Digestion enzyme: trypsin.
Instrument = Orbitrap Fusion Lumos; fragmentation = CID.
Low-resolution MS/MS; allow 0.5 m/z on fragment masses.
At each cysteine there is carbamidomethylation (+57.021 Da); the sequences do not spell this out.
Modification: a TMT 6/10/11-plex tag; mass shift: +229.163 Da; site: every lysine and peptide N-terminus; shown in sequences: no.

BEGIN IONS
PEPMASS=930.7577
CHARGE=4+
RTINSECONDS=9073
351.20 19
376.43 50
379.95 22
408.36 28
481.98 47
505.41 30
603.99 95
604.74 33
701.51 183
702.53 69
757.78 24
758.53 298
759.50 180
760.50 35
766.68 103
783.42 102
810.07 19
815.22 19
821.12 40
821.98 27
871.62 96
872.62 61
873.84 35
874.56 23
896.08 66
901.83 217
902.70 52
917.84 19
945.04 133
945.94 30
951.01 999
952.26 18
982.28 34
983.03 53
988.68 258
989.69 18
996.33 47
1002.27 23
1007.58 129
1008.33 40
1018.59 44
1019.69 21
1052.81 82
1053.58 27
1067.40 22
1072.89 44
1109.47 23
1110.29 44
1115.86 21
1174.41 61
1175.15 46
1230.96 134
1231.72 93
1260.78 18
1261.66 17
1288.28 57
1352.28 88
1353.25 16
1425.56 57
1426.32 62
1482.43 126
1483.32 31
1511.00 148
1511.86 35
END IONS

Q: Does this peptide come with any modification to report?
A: No, none to report.

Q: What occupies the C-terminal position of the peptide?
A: K, that is, lysine.

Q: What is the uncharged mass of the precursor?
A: 3719.002 Da, from (m/z − 1.00728) × 4.

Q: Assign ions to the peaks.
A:
376.43,y1 +K
505.41,y2 +E
701.51,y4 +PV
758.53,y5 +G
379.95,y5^2
871.62,y6 +L
1018.59,y7 +F
1260.78,y9 +NQ
408.36,b3^2 +KEV
481.98,b4^2 +F
603.99,b6^2 +PF
766.68,b9^2 +PEV
996.33,b13^2
1052.81,b14^2 +L
1174.41,b16^2 +NE
1230.96,b17^2 +I
1425.56,b20^2 +NQF
702.53,y4 13C
759.50,y5 13C
872.62,y6 13C
1019.69,y7 13C
1261.66,y9 13C

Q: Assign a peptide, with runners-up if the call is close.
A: KEVFPFPEVSQDELNEINQFLGPVEK [99%]

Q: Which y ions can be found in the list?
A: y1, y2, y4, y5, y6, y7 and y9.

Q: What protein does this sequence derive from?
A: Complex I assembly factor ACAD9, mitochondrial (ACAD9, Q9H845), residues 51 to 76.